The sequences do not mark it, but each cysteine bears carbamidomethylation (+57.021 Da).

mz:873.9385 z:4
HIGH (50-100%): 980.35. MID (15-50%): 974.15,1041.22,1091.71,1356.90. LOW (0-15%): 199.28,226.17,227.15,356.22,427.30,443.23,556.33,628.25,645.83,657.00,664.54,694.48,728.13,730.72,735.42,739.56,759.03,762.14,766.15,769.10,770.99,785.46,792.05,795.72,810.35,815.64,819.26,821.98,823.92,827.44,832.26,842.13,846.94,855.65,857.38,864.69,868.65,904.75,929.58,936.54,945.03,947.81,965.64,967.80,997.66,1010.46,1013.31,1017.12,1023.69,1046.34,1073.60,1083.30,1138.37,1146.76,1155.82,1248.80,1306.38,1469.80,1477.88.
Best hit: LLEAEPQTDWQTSGETTQPLKFSIKETVCR
Match confidence: 99%
Competing matches: none
Mods: only the fixed ones; Bonds covered: 12 of 29; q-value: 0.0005; Protein's organism: Pogona vitticeps; Observed mass: 3491.725 Da
Peak annotations: 1091.71 [y19 2+]; 974.15 [y25-H2O 3+]; 1041.22 [y18 2+]; 1356.90 [y23 2+]; 997.66 [y17 2+ or b9]; 1248.80 [y21 2+]; 1155.82 [y20 2+]; 739.56 [y12 2+]; 1306.38 [y22 2+]; 227.15 [b2]; 1477.88 [y12]; 199.28 [a2]; 556.33 [b5]; 356.22 [b3]; 664.54 [y5]; 427.30 [b4]

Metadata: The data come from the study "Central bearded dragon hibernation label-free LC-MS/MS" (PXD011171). Biological source: Pogona vitticeps. Cleavage enzyme: trypsin. The instrument used was Orbitrap Fusion Lumos. Fragment masses are of low resolution, good to about 0.5 m/z.